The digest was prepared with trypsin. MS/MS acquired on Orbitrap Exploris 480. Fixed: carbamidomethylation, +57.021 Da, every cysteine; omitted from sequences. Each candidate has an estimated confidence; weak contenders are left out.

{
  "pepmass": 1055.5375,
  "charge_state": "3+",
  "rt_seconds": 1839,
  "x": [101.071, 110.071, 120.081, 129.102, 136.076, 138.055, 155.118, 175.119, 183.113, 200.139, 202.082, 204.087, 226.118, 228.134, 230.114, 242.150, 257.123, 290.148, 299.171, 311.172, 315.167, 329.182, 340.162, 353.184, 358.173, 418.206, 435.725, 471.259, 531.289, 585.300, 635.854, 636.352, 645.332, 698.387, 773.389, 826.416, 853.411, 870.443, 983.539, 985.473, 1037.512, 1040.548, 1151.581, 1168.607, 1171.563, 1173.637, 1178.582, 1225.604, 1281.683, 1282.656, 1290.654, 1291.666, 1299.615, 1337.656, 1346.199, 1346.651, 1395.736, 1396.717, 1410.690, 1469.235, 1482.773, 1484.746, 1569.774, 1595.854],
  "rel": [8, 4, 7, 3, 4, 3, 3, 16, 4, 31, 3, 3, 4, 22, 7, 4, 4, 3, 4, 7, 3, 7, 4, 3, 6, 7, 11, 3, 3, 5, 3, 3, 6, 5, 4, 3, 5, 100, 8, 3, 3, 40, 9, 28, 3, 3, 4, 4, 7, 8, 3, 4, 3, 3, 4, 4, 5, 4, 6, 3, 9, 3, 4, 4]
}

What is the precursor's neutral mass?
3163.591 Da = 3 × (m/z − 1.00728).

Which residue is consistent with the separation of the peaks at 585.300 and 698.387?
Gap 113.087: leucine or isoleucine (L/I), residue mass 113.084.

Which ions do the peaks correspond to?
101.071: imm(Q) | 110.071: imm(H) | 175.119: y1 | 200.139: a2 | 202.082: internal SN | 226.118: internal PQ | 228.134: b2 | 230.114: internal TQ | 242.150: internal QL | 257.123: internal QQ | 290.148: y2 | 299.171: internal IQG | 311.172: b3-H2O | 315.167: internal LSN | 329.182: b3 | 340.162: internal PQN | 358.173: internal TQQ | 418.206: y3 | 435.725: y7^2 | 471.259: internal LTQQ | 531.289: y4 | 585.300: b5 | 645.332: y5 | 698.387: b6 | 773.389: y6 | 853.411: y7-NH3 | 870.443: y7 | 1040.548: y9 | 1151.581: y10-NH3 | 1168.607: y10 | 1225.604: y21-NH3^2 | 1281.683: y11 | 1290.654: y22^2 | 1395.736: y12 | 1469.235: y25^2 | 1482.773: y13 | 1595.854: y14

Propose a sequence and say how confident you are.
NLTQQLQTMCHTLLSNIQGLPQNIQDR
Posterior probability: 99%

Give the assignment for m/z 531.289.
m/z 531.289 is due to y4, that is, the last 4 residues (IQDR), charge 1+.

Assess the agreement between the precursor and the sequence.
By calculation the m/z is 1055.5362, which means an error of +1.3 ppm.

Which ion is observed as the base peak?
For m/z 870.443, the assignment is y7: the last 7 residues (PQNIQDR), charge 1+.

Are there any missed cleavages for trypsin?
None were missed.